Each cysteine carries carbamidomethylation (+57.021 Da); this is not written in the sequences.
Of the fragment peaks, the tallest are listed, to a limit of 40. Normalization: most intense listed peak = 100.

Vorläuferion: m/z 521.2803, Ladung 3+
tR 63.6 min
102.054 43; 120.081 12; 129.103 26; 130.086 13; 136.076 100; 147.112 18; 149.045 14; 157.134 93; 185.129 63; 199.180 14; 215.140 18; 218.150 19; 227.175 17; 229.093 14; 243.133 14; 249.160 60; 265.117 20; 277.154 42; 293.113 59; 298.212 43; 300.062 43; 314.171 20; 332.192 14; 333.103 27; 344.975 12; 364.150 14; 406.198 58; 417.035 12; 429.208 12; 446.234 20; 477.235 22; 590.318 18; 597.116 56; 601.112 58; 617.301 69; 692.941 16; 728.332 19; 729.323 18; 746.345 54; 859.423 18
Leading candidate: ALLYEILEGNNNAK, 0.99
Precursor mass error: +2.7 ppm
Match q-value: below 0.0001
Residues the ladder does not order: A1-L2, Y4-E5, G9-N10
What each peak is:
102.054 43 [immonium E]; 120.081 12 [unknown]; 129.103 26 [y1-H2O]; 130.086 13 [y1-NH3]; 136.076 100 [immonium Y]; 147.112 18 [y1]; 149.045 14 [unknown]; 157.134 93 [a2]; 185.129 63 [b2]; 199.180 14 [int LL-CO]; 215.140 18 [int EI-CO]; 218.150 19 [y2]; 227.175 17 [int LL]; 229.093 14 [int NN]; 243.133 14 [int EI]; 249.160 60 [int LY-CO]; 265.117 20 [int YE-CO]; 277.154 42 [int LY]; 293.113 59 [int YE]; 298.212 43 [b3]; 300.062 43 [unknown]; 314.171 20 [unknown]; 332.192 14 [y3]; 333.103 27 [unknown]; 344.975 12 [unknown]; 364.150 14 [unknown]; 406.198 58 [int LYE]; 417.035 12 [unknown]; 429.208 12 [y4-NH3]; 446.234 20 [y4]; 477.235 22 [unknown]; 590.318 18 [b5]; 597.116 56 [unknown]; 601.112 58 [unknown]; 617.301 69 [y6]; 692.941 16 [unknown]; 728.332 19 [y7-H2O]; 729.323 18 [y7-NH3]; 746.345 54 [y7]; 859.423 18 [y8]

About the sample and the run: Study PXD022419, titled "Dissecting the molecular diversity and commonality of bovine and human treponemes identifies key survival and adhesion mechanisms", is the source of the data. Conditions of this sample: material: cell pellet. For digestion, trypsin was used. Instrument of acquisition: Q Exactive.